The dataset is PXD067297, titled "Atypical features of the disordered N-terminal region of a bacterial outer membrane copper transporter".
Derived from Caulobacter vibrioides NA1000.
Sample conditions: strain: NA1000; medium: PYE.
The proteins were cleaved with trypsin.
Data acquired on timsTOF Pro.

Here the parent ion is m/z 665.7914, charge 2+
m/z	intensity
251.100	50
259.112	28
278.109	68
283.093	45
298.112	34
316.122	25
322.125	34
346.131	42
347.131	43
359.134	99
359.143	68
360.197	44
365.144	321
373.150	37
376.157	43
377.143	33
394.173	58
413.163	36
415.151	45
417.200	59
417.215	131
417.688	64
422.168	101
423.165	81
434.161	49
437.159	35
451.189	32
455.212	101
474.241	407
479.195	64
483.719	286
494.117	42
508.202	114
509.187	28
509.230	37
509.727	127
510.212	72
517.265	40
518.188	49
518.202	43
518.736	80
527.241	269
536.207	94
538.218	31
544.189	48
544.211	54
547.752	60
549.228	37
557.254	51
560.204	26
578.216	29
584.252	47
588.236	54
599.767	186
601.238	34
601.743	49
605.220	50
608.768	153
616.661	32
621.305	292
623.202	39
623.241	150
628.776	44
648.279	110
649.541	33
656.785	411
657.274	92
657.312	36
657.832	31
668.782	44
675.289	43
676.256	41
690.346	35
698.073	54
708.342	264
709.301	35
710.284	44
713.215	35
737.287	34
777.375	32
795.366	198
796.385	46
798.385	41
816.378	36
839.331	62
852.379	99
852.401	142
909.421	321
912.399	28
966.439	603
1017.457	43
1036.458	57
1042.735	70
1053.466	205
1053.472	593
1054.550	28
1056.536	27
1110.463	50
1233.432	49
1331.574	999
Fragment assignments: 251.100 = int(YS), 278.109 = b3, 347.131 = b4-H2O, 360.197 = y3, 365.144 = b4, 394.173 = a5, 417.215 = y4, 417.688 = y9-H2O²⁺, 422.168 = b5, 455.212 = y10²⁺, 474.241 = y5, 479.195 = b6, 483.719 = y11²⁺, 518.202 = b7-H2O, 518.736 = y12-NH3²⁺, 527.241 = y12²⁺, 536.207 = b7, 599.767 = y13-H2O²⁺, 605.220 = b8-H2O, 608.768 = y13²⁺, 621.305 = y6, 623.241 = b8, 628.776 = y14-NH3²⁺, 656.785 = p-H2O²⁺, 657.274 = p-NH3²⁺, 708.342 = y7, 710.284 = b9, 777.375 = y8-H2O, 795.366 = y8, 839.331 = b10-H2O, 852.401 = y9, 909.421 = y10, 966.439 = y11, 1036.458 = y12-NH3, 1053.472 = y12
Interpretation: GGYSGGGSSFGGGQR
Confidence: secure
Precursor error: -1.2 ppm
Bond coverage: 11 of 14
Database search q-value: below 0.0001
From protein: Single-stranded DNA-binding protein (ssb, Q9A894)
Observed mass: 1329.568 Da
Cleavage: one end was not made by the enzyme
Order not shown by the fragments: G13-R15